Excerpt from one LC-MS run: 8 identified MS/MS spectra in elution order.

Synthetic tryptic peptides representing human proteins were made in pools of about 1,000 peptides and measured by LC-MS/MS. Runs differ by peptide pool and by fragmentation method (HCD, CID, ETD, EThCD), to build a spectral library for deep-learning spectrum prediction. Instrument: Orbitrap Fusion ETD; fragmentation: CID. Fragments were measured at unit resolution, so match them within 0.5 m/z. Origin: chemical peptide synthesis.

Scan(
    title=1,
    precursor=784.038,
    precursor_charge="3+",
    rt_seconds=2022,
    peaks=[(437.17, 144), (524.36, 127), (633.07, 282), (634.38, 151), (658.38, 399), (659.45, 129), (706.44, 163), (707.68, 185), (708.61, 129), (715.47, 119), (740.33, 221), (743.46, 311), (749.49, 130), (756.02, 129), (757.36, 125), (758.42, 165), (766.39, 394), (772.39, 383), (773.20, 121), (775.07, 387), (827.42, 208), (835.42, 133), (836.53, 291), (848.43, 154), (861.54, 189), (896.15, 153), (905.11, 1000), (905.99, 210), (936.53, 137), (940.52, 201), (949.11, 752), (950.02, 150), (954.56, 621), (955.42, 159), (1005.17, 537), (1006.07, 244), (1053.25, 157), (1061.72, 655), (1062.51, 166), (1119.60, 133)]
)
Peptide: IDLTVSSDHFSGQQENLNSMK, 0.90
Calculated mass: 2349.0907 Da
Explained intensity: 37%
Cleavages seen: 8 of 20
Interpreted peaks: b5-H2O = 524.36, y6 = 706.44, b14-H2O++ = 749.49, b14++ = 758.42, y7 = 835.42, y15++ = 861.54, y16++ = 905.11, b17++ = 936.53, y17++ = 954.56, y18++ = 1005.17, y19++ = 1061.72

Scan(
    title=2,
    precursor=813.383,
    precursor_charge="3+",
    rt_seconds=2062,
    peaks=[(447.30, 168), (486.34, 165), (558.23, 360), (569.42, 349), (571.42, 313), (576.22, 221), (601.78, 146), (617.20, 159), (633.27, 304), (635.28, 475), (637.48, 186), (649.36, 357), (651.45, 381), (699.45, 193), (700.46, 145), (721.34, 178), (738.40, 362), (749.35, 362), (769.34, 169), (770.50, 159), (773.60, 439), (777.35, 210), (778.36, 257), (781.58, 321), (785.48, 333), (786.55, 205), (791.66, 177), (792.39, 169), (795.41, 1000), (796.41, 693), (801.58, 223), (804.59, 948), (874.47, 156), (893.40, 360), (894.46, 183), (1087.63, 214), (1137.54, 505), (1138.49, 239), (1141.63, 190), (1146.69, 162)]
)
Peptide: QVRVVGVTC[+57.0215]AAC[+57.0215]PFPC[+57.0215]M[+15.9949]NDLK, 0.90
Calculated mass: 2437.1375 Da
Explained intensity: 35%
Cleavages seen: 4 of 20
Interpreted peaks: y7++ = 447.30, y9++ = 569.42, b11++ = 571.42, y10++ = 649.36, b12++ = 651.45, b7 = 738.40, b14++ = 773.60, y6-H2O = 778.36, y7 = 893.40, y7 M+1 = 894.46, y9 = 1137.54, y9 M+1 = 1138.49, b11 = 1141.63, b20++ or y20-H2O++ = 1146.69

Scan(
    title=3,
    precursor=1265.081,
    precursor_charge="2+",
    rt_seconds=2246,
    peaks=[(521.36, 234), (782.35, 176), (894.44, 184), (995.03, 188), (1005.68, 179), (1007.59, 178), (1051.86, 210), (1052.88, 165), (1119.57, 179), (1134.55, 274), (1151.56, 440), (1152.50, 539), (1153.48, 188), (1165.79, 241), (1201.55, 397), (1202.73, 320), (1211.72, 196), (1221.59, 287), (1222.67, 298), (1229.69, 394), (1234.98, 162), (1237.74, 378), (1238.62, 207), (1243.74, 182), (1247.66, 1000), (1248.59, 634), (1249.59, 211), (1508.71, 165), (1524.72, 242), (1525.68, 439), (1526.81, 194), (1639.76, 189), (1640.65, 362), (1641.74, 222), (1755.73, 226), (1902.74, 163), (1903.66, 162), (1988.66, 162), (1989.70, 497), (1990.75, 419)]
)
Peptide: VTNIISFDDEEDEQNSGDVFKK, 0.90
Calculated mass: 2528.1555 Da
Explained intensity: 20%
Cleavages seen: 8 of 21
Interpreted peaks: y4 = 521.36, y8 = 894.44, y17++ = 995.03, b9 = 1005.68, y18++ = 1051.86, b10 = 1134.55, y10 = 1151.56, y13 = 1524.72, y14 = 1639.76, y17 = 1988.66

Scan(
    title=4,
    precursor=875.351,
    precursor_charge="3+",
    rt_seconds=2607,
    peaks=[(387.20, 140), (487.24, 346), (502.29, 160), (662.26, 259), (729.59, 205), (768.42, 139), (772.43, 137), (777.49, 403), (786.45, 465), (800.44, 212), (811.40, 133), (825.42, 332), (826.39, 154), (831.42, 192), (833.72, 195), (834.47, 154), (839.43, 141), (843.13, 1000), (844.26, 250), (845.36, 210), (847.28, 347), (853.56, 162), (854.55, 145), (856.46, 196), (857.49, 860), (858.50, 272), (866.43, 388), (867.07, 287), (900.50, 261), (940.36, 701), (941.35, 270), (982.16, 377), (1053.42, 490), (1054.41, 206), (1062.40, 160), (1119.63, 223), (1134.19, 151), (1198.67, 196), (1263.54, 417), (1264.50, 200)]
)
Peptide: DLESM[+15.9949]GYHFC[+57.0215]DSLLDYC[+57.0215]DPDR, 0.90
Calculated mass: 2623.0301 Da
Explained intensity: 53%
Cleavages seen: 9 of 20
Interpreted peaks: y3 = 387.20, y4 = 502.29, y5 = 662.26, b12++ = 729.59, b13-H2O++ = 777.49, b13++ = 786.45, y6 = 825.42, y6 M+1 = 826.39, b14++ = 843.13, b15++ = 900.50, y7 = 940.36, y7 M+1 = 941.35, b16++ = 982.16, y8 = 1053.42, y8 M+1 = 1054.41, b17++ = 1062.40, b18++ = 1119.63, y18++ = 1134.19, y19++ = 1198.67

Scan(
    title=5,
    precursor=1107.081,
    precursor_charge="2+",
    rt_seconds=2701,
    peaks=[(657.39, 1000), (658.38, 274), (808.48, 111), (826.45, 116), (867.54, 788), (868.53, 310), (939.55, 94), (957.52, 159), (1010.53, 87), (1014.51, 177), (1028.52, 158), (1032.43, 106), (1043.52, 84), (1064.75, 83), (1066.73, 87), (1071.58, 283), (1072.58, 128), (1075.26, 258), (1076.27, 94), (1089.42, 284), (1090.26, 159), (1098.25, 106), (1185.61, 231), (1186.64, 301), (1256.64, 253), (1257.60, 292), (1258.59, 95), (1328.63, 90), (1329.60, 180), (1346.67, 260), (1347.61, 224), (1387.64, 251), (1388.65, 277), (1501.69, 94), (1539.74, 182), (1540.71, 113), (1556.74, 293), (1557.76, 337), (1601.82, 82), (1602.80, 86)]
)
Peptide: AIADQLTLMANGM[+15.9949]PLPGGGTLR, 0.90
Calculated mass: 2212.1344 Da
Explained intensity: 74%
Cleavages seen: 8 of 21
Interpreted peaks: y7 = 657.39, y7 M+1 = 658.38, b8-H2O = 808.48, b8 = 826.45, y9 = 867.54, y9 M+1 = 868.53, b9-H2O = 939.55, b9 = 957.52, b10-H2O = 1010.53, y10 = 1014.51, b10 = 1028.52, y11 = 1071.58, y11 M+1 = 1072.58, precursor-H2O++ = 1098.25, y12 = 1185.61, y13 = 1256.64, b13-H2O = 1328.63, b13-NH3 = 1329.60, b13 = 1346.67, b13 M+1 = 1347.61, y14 = 1387.64, b15-NH3 = 1539.74, b15-NH3 M+1 = 1540.71, b15 = 1556.74, b15 M+1 = 1557.76, y16 = 1601.82, y16 M+1 = 1602.80

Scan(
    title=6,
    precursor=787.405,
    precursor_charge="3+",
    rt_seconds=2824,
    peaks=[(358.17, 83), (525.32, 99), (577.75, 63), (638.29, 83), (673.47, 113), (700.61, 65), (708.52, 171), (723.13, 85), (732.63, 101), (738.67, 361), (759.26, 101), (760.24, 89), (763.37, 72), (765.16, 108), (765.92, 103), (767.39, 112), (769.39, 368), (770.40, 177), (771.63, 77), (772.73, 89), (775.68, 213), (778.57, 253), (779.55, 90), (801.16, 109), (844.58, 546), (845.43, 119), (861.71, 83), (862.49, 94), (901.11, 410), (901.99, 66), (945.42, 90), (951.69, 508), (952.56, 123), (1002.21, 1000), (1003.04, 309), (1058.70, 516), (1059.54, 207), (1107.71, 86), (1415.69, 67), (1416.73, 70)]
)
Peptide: FPITTLSANPEMYQELLQHK, 0.99
Calculated mass: 2359.1882 Da
Explained intensity: 58%
Cleavages seen: 10 of 19
Interpreted peaks: b3 = 358.17, y4 = 525.32, y5 = 638.29, b6 = 673.47, y11++ = 708.52, y19+++ = 738.67, y6 = 767.39, y13++ = 801.16, y14++ = 844.58, y15++ = 901.11, b9 = 945.42, y16++ = 951.69, y17++ = 1002.21, y8 or y18++ = 1058.70, y11 = 1415.69, y11 M+1 = 1416.73

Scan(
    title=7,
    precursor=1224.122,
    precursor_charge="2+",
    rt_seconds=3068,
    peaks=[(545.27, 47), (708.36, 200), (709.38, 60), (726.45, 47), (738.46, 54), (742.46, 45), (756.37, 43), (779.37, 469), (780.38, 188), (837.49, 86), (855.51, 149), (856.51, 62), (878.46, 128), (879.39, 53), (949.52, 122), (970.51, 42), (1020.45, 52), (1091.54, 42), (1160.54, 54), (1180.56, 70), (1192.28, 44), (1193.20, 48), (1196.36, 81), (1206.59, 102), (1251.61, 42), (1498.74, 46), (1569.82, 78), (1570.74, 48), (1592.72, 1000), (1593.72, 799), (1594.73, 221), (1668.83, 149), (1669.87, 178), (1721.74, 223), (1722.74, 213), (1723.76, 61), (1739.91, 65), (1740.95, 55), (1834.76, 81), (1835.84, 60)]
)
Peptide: IVSSLLLEPEDC[+57.0215]AAAVAYC[+57.0215]LPR, 0.99
Calculated mass: 2446.2236 Da
Explained intensity: 85%
Cleavages seen: 11 of 21
Interpreted peaks: y4 = 545.27, y5 = 708.36, y5 M+1 = 709.38, b7 = 726.45, y6 = 779.37, y6 M+1 = 780.38, b8-H2O = 837.49, b8 = 855.51, b8 M+1 = 856.51, y7 = 878.46, y7 M+1 = 879.39, y8 = 949.52, y9 = 1020.45, y10 = 1091.54, y11 = 1251.61, b14 = 1498.74, b15 = 1569.82, b15 M+1 = 1570.74, y14 = 1592.72, y14 M+1 = 1593.72, b16 = 1668.83, b16 M+1 = 1669.87, y15 = 1721.74, y15 M+1 = 1722.74, b17 = 1739.91, b17 M+1 = 1740.95, y16 = 1834.76, y16 M+1 = 1835.84

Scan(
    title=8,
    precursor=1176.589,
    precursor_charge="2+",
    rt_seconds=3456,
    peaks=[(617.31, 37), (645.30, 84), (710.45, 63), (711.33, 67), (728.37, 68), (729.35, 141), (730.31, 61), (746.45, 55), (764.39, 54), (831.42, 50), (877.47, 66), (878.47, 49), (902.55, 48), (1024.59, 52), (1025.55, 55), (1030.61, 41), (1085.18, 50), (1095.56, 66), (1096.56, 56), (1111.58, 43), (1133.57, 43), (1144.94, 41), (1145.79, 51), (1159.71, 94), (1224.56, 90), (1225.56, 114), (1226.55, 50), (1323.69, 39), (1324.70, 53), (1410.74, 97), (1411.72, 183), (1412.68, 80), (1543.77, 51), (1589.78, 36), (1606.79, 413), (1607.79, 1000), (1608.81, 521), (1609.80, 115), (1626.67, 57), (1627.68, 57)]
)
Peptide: ALNSC[+57.0215]SIPVSVEAFLM[+15.9949]QASGVR, 0.90
Calculated mass: 2351.1614 Da
Explained intensity: 30%
Cleavages seen: 9 of 21
Interpreted peaks: y6 = 617.31, b7-H2O = 728.37, b7-NH3 = 729.35, b7-NH3 M+1 = 730.31, y7 = 764.39, y8 = 877.47, y9 = 1024.59, y10 = 1095.56, y10 M+1 = 1096.56, b11-NH3 = 1111.58, y11 = 1224.56, y12 = 1323.69, y13 = 1410.74, y15-NH3 = 1589.78, y15 = 1606.79